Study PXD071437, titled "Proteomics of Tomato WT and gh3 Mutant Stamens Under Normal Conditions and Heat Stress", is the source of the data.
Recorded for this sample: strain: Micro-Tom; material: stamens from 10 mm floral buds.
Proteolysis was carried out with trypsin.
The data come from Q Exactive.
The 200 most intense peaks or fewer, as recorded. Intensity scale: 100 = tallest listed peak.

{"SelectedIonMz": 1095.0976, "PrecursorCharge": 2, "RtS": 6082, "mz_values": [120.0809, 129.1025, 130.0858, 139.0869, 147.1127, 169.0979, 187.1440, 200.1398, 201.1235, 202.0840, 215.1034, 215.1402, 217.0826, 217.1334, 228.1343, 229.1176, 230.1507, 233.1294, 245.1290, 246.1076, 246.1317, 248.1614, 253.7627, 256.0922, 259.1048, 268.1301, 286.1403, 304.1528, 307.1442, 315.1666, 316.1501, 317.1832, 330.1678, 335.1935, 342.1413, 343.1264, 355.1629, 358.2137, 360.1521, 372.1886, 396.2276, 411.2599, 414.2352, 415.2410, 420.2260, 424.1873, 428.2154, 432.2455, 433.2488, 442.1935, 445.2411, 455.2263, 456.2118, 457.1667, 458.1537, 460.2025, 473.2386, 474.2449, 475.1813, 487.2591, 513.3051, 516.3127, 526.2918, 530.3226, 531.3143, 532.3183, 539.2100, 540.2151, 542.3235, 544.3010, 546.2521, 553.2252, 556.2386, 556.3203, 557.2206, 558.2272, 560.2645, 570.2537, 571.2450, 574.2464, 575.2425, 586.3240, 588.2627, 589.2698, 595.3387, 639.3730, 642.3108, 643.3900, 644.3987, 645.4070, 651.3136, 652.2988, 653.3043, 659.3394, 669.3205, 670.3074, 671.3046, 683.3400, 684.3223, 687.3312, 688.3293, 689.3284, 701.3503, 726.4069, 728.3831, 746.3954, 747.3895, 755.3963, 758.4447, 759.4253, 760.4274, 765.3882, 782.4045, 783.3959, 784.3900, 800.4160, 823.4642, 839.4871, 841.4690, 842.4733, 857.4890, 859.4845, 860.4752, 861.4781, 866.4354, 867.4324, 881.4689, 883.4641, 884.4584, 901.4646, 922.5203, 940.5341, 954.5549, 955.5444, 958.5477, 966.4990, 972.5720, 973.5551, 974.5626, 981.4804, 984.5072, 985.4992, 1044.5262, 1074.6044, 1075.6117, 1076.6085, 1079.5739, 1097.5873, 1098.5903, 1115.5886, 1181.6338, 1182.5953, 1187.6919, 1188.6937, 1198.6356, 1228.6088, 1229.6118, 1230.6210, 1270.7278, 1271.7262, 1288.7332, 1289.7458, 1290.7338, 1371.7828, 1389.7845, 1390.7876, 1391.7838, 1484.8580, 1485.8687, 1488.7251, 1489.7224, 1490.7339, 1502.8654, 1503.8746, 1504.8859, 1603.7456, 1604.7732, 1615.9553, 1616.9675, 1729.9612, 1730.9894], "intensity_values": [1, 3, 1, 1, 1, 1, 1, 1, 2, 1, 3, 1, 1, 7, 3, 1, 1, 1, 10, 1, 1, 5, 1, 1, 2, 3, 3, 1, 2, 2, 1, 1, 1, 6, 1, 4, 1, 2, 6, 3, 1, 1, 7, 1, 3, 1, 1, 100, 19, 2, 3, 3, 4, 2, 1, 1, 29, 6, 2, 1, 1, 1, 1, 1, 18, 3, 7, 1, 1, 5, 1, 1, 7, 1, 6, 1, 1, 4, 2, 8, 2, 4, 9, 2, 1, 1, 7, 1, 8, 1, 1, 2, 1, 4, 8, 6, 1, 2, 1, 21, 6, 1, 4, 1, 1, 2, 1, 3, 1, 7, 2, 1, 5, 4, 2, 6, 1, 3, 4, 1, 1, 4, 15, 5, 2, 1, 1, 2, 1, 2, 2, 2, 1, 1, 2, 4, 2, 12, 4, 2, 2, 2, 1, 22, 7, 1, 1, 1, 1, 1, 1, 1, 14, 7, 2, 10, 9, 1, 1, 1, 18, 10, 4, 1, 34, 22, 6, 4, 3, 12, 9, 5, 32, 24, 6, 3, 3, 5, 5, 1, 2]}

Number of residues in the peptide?
Length: 21 residues.

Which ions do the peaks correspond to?
  147.11 y1
  248.16 y2
  335.19 y3
  432.25 y4
  531.31 y5
  644.40 y6
  759.43 y7
  860.48 y8
  973.56 y9
  1074.60 y10
  1187.69 y11
  1288.73 y12
  1389.78 y13
  1502.87 y14
  1615.96 y15
  215.10 b2
  316.15 b3
  460.20 b5
  574.25 b6
  687.33 b7
  800.42 b8
  901.46 b9
  1115.59 b11
  129.10 y1-H2O
  130.09 y1-NH3
  230.15 y2-H2O
  317.18 y3-H2O
  414.24 y4-H2O
  513.31 y5-H2O
  955.54 y9-H2O
  1270.73 y12-H2O
  1371.78 y13-H2O
  1484.86 y14-H2O
  355.16 b4-H2O
  442.19 b5-H2O
  556.24 b6-H2O
  557.22 b6-NH3
  669.32 b7-H2O
  670.31 b7-NH3
  782.40 b8-H2O
  783.40 b8-NH3
  984.51 b10-H2O
  1097.59 b11-H2O
  1198.64 b12-H2O
  546.25 a6
  659.34 a7
  187.14 int(LT-CO)
  200.14 int(NI-CO)
  201.12 int(DI-CO)
  202.08 int(SN)
  215.14 int(LT)
  217.08 int(DT)
  228.13 int(NI)
  229.12 int(DI)
  246.11 int(TGS)
  259.10 int(GSN)
  268.13 int(PST-H2O)
  286.14 int(PST)
  315.17 int(SNI)
  330.17 int(LTD)
  360.15 int(TGSN)
  372.19 int(GSNI)
  415.24 y4-H2O 13C
  433.25 y4 13C
  532.32 y5 13C
  558.23 b6-NH3 13C
  645.41 y6 13C
  671.30 b7-NH3 13C
  688.33 b7 13C
  689.33 b7 13C2
  760.43 y7 13C
  861.48 y8 13C
  974.56 y9 13C
  1075.61 y10 13C
  1076.61 y10 13C2
  1098.59 b11-H2O 13C
  1188.69 y11 13C
  1271.73 y12-H2O 13C
  1289.75 y12 13C
  1390.79 y13 13C
  1391.78 y13 13C2
  1485.87 y14-H2O 13C
  1503.87 y14 13C
  1504.89 y14 13C2
  1616.97 y15 13C

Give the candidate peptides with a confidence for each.
* VDTGSNILTTLTLTDIVPSTK (near certain)

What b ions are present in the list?
b2, b3, b5, b6, b7, b8, b9 and b11.

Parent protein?
Uncharacterized protein (A0A3Q7FJ73), residues 104 to 124.

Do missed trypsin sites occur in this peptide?
Zero.

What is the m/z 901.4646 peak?
mz=901.4646; ion=b9; description=the first 9 residues (VDTGSNILT), charge 1+